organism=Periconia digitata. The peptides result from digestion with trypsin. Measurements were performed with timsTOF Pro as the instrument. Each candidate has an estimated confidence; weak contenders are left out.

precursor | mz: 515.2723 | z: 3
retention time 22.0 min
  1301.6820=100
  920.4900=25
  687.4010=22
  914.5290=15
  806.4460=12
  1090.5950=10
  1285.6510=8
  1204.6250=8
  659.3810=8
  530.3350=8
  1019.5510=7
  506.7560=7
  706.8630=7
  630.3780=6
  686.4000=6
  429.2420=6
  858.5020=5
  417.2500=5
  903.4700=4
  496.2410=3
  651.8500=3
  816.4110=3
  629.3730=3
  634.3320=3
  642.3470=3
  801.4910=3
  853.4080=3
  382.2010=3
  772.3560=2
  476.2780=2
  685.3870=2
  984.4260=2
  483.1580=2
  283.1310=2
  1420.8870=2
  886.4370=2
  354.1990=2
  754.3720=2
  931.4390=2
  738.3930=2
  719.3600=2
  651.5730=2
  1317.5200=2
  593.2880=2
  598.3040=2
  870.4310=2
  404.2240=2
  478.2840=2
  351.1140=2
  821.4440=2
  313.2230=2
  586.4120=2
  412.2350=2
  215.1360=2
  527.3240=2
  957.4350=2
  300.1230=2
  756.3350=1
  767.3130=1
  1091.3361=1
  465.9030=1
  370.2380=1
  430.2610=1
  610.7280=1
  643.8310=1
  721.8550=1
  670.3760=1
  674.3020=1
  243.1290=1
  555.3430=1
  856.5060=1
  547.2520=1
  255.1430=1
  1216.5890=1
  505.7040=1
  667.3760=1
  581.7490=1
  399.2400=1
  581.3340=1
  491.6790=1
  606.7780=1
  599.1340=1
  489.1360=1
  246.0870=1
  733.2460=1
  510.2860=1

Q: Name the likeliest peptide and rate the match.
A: LEPNAVNFEINKR
Confidence: 0.99
Also possible: n/a

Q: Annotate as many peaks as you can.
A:
417.2500  y3+
530.3350  y4+
659.3810  y5+
806.4460  y6+
920.4900  y7+
1019.5510  y8+
510.2860  y8++
1090.5950  y9+
1204.6250  y10+
1301.6820  y11+
243.1290  b2+
399.2400  y3-H2O+
642.3470  y5-NH3+
903.4700  y7-NH3+
706.8630  y12-H2O++
215.1360  a2+